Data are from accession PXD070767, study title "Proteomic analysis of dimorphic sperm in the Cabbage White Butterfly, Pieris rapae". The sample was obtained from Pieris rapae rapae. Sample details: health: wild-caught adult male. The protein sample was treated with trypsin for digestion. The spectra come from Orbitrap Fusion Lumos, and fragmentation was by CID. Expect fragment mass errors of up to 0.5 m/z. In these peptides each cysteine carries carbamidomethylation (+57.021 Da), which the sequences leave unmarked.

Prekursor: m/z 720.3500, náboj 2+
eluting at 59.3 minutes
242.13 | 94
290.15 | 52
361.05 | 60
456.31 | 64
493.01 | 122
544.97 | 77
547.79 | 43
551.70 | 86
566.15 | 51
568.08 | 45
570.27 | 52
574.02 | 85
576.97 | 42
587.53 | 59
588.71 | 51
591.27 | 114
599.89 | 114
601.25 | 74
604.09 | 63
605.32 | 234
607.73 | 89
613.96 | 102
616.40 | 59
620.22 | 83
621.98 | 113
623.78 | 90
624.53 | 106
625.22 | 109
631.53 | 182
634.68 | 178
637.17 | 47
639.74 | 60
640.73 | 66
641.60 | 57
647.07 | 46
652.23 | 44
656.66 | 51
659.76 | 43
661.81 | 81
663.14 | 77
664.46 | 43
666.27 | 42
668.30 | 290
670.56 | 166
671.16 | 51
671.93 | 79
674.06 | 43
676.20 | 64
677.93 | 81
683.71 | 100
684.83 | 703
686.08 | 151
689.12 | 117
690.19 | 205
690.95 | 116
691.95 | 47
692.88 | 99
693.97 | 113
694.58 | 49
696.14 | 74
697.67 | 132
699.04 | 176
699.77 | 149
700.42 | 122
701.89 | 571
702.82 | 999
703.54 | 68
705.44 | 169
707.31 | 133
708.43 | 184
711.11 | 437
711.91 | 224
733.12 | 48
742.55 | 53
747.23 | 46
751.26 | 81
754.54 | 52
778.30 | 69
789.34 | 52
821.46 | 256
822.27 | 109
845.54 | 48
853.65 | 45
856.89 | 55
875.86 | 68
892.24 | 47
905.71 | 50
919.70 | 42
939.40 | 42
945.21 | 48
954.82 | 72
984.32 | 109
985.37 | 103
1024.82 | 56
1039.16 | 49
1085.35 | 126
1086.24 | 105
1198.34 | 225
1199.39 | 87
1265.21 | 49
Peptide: LQLTYMNSQADR
Conf.: confident
Molecular formula: C60H98N18O21S
Calculated mass: 1438.6875 Da
Mass error: -1.4 ppm
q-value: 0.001
Protein: Uncharacterized protein (PMACD_LOCUS325, A0A821L4P9)
Neutral mass: 1438.685 Da
Peak annotations: 711.11 = parent-H2O^2, 821.46 = y7, 1198.34 = y10, 690.19 = y6, 1085.35 = y9, 591.27 = a5, 599.89 = y10^2, 984.32 = y8, 822.27 = y7 M+1, 1086.24 = y9 M+1, 242.13 = b2, 1199.39 = y10 M+1, 601.25 = b5-H2O, 456.31 = b4, 361.05 = y3, 290.15 = y2